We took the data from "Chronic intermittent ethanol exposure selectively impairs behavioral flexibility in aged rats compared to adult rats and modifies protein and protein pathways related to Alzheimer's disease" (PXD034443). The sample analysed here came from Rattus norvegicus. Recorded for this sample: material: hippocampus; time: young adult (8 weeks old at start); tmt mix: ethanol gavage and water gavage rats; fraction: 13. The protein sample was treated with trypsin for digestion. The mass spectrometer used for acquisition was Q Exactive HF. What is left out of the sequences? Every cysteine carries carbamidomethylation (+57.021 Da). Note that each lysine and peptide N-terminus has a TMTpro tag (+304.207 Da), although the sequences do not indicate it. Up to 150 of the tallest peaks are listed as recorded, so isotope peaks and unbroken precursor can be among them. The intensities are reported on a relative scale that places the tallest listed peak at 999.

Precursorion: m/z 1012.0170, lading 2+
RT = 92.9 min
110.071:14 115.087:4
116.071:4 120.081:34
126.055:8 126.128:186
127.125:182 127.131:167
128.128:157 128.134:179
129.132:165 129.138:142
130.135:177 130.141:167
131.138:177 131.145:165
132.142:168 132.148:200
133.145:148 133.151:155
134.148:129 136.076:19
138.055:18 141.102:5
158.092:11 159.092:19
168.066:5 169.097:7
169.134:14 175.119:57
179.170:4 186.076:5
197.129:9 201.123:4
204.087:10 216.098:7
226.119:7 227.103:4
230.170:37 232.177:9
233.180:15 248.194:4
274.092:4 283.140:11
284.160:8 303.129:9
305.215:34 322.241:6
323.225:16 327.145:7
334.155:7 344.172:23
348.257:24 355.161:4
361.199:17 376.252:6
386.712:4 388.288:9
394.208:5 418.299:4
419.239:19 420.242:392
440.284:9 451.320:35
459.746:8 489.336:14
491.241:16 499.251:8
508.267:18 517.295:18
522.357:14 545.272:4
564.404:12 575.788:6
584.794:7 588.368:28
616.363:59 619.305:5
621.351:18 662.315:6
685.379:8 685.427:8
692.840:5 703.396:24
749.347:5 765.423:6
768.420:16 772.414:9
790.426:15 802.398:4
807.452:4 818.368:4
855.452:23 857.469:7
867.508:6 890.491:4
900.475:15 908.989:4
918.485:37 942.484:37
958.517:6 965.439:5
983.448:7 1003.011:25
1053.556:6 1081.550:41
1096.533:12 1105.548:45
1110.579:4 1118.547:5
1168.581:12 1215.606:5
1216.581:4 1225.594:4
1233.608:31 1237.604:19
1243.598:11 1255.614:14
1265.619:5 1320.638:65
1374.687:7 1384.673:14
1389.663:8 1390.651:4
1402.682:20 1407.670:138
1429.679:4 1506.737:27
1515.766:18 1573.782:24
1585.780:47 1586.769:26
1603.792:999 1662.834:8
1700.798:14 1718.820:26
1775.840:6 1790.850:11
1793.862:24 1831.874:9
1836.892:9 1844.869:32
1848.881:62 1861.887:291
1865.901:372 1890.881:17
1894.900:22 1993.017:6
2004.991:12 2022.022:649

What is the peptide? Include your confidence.
DPVSSQYSSFLFWR [confident]

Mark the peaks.
1603.79	y13
420.24	b1
132.15	reporter ion
126.13	reporter ion
127.13	reporter ion
128.13	reporter ion
130.14	reporter ion
131.14	reporter ion
132.14	reporter ion
130.14	reporter ion
127.13	reporter ion
131.15	reporter ion
129.13	reporter ion
128.13	reporter ion
133.15	reporter ion
133.15	reporter ion
129.14	reporter ion
1407.67	y11
134.15	reporter ion
1320.64	y10
616.36	b3
175.12	y1
1585.78	y13-H2O
1105.55	y8
1081.55	b7
918.49	b6
942.48	y7
120.08	imm F
305.22	tag ion
1233.61	y9
588.37	a3
1506.74	y12
1003.01	p-H2O(2+)
703.40	b4
855.45	y6
344.17	y2-NH3
1402.68	b10
159.09	imm W
136.08	imm Y
1237.60	b9-H2O
621.35	y4
1515.77	b11
517.30	b2
508.27	y3
361.20	y2
768.42	y5
491.24	y3-NH3
900.48	b6-H2O
790.43	b5
1384.67	b10-H2O
1255.61	b9
169.13	internal PV-CO
1168.58	b8
158.09	y1-NH3
1831.87	b13-NH3
197.13	internal PV
772.41	b5-H2O
303.13	internal SSQ
685.38	b4-H2O
499.25	internal PVSSQ
1389.66	y11-H2O
1662.83	b12
284.16	internal PVS
216.10	internal SQ
1374.69	a10
334.16	internal FW
662.32	internal PVSSQY
1053.56	a7
1215.61	y9-H2O
1216.58	y9-NH3
802.40	y13(2+)
890.49	a6

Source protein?
Protein AF1q (Mllt11, Q5M971), residues 3 to 16.

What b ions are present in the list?
b1, b2, b3, b4, b5, b6, b7, b8, b9, b10, b11 and b12.